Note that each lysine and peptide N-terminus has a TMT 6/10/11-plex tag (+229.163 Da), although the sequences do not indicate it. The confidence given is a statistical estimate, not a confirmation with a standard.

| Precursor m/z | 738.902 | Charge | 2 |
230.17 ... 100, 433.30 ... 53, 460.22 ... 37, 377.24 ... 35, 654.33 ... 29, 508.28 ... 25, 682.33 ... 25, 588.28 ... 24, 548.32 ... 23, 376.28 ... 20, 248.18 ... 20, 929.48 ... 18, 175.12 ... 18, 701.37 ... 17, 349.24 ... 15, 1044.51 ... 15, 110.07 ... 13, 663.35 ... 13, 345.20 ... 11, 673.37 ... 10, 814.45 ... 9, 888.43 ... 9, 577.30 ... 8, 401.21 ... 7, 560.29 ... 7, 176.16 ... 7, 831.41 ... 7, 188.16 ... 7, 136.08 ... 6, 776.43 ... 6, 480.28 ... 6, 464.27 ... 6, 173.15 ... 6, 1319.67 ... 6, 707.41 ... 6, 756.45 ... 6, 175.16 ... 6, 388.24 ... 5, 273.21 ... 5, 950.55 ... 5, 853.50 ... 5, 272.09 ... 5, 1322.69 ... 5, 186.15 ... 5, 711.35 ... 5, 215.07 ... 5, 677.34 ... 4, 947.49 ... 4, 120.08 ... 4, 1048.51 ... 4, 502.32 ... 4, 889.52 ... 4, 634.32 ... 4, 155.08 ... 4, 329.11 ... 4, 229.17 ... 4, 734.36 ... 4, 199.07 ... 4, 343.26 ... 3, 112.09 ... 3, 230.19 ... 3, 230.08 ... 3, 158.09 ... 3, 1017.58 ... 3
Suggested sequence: DDQLLDDGK (confidence 99%)
Explained intensity: 50%; Cleavages seen: 8 of 8; Organism: Homo sapiens
Assignments:
* 230.17 = cleaved tag
* 345.20 = b1
* 376.28 = y1
* 433.30 = y2
* 460.22 = b2
* 548.32 = y3
* 560.29 = a3
* 588.28 = b3
* 663.35 = y4
* 673.37 = a4
* 701.37 = b4
* 776.43 = y5
* 814.45 = b5
* 889.52 = y6
* 929.48 = b6
* 1017.58 = y7
* 1044.51 = b7

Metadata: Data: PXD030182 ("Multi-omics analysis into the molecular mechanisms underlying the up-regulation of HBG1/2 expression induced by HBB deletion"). Sample species: Homo sapiens. Sample details: strain: HUDEP2; material: cells; mixed conditions: wild type and HBB knockout. Proteins were subjected to digestion with trypsin. Spectra from LTQ Orbitrap, fragmentation method HCD.